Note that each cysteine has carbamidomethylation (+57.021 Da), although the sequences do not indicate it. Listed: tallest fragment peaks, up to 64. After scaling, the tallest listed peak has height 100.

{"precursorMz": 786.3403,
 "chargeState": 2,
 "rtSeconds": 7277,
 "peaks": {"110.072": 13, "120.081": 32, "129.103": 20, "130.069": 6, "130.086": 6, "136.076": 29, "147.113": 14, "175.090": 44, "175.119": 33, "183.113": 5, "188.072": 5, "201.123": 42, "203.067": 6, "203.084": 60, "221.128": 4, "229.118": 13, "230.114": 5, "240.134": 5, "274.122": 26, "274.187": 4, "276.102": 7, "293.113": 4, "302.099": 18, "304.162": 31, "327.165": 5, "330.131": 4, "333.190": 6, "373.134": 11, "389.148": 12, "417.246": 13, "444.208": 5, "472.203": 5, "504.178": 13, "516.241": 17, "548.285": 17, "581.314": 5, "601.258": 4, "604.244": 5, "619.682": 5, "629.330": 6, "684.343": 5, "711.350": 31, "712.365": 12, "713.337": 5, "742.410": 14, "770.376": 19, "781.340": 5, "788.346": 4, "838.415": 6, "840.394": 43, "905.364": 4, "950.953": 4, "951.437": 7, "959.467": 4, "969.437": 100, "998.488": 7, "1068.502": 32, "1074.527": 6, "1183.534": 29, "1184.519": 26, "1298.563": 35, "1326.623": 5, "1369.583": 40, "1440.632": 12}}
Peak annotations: 175.119 y1; 304.162 y2; 417.246 y3; 548.285 y4; 711.350 y5; 840.394 y6; 969.437 y7; 1068.502 y8; 1183.534 y9; 1298.563 y10; 1369.583 y11; 1440.632 y12; 203.084 b2; 274.122 b3; 389.148 b4; 504.178 b5; 951.437 y7-H2O; 175.090 a2; 201.123 internal VE-CO; 229.118 internal VE; 293.113 internal EY; 302.099 internal ADD; 330.131 internal DDV; 373.134 internal AADD; 136.076 immonium Y
Assignment: MAADDVEEYMIER - 99%
Formula: C65H102N16O25S2
Theoretical neutral mass: 1570.6643 Da
Mass error: +1.1 ppm
Measured neutral mass: 1570.666 Da
Residues whose order the peaks leave open: none

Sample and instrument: Source organism: Homo sapiens. Sample details: material: peripheral blood mononuclear cell nuclear extract; treatment: none (nuclear proteome); extract: nuclear extract, FASP digest; method: label-free, SAX fractionation; fraction: SAX pH 3. Protease for the digest: trypsin. The spectra were recorded with HCD fragmentation.